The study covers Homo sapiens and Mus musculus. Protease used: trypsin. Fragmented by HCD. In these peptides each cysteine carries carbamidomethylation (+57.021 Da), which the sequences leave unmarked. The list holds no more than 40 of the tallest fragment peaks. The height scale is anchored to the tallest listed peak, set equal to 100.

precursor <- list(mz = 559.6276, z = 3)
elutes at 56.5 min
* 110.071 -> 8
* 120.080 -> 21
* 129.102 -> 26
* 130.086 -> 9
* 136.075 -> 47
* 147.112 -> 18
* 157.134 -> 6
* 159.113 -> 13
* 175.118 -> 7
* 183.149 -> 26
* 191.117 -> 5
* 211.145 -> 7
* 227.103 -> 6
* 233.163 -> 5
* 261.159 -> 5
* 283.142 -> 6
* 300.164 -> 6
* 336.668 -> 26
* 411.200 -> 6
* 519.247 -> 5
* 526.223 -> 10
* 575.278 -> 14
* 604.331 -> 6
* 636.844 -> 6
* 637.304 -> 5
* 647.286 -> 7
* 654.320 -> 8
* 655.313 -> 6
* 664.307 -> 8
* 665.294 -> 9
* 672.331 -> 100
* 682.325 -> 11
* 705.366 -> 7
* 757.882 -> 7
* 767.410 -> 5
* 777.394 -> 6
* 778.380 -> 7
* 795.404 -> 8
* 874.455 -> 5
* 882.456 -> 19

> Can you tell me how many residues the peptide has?
Its length is 15 residues.

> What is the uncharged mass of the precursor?
By the relation M = (m/z − 1.00728) × 3, M is 1675.861 Da.

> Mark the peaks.
147.112 → y1 +K
575.278 → y5
672.331 → y6 +P
336.668 → y6 2+
882.456 → y8 +PI
261.159 → b2 +FL
519.247 → b5 +SNG
682.325 → b6 +Y
795.404 → b7 +I
129.102 → y1-H2O
130.086 → y1-NH3
654.320 → y6-H2O
655.313 → y6-NH3
767.410 → y7-H2O
664.307 → b6-H2O
665.294 → b6-NH3
777.394 → b7-H2O
778.380 → b7-NH3
874.455 → b8-H2O
233.163 → a2
183.149 → internal-IP-CO
211.145 → internal-IP
411.200 → internal-PGQQ
526.223 → internal-PGQQD
120.080 → Imm-F
136.075 → Imm-Y

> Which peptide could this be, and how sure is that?
FLSNGYIPIPGQQDK (confident)